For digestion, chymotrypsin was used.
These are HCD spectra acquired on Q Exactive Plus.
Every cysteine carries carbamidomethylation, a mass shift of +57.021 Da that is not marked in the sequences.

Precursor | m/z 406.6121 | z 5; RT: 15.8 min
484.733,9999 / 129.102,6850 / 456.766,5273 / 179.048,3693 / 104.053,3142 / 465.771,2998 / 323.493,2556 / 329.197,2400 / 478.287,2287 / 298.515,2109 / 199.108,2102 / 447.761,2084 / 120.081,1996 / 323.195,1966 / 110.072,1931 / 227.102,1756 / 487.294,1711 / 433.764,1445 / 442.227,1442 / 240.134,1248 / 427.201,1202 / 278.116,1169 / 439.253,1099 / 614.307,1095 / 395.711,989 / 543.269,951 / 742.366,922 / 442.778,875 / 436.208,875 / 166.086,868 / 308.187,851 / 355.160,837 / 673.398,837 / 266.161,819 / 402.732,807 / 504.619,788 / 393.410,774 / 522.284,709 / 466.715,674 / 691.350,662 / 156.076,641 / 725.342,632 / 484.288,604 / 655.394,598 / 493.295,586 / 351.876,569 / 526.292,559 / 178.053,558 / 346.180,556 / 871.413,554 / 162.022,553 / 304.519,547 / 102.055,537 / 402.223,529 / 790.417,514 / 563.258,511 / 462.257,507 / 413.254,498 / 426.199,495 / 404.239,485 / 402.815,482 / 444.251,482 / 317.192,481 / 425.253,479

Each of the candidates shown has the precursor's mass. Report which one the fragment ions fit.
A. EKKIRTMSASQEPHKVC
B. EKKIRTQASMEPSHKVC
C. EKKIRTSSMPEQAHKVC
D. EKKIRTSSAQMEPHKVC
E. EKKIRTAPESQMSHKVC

C, EKKIRTSSMPEQAHKVC.

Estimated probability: 0.99
Annotated peaks:
- 102.055: a1
- 104.053: imm M
- 110.072: imm H
- 179.048: y1
- 199.108: internal PE-28
- 227.102: internal PE
- 240.134: b2-18
- 266.161: internal HK
- 278.116: y2
- 323.493: y8(3+)
- 355.160: internal PEQ
- 413.254: b7-18(2+)
- 426.199: internal PEQA
- 427.201: y7-18(2+)
- 436.208: y7(2+)
- 456.766: b8-18(2+)
- 465.771: b8(2+)
- 484.733: y8(2+)
- 522.284: b9-18(2+)
- 543.269: y4
- 563.258: internal PEQAH
- 614.307: y5
- 691.350: internal PEQAHK
- 725.342: y6-17
- 742.366: y6
- 871.413: y7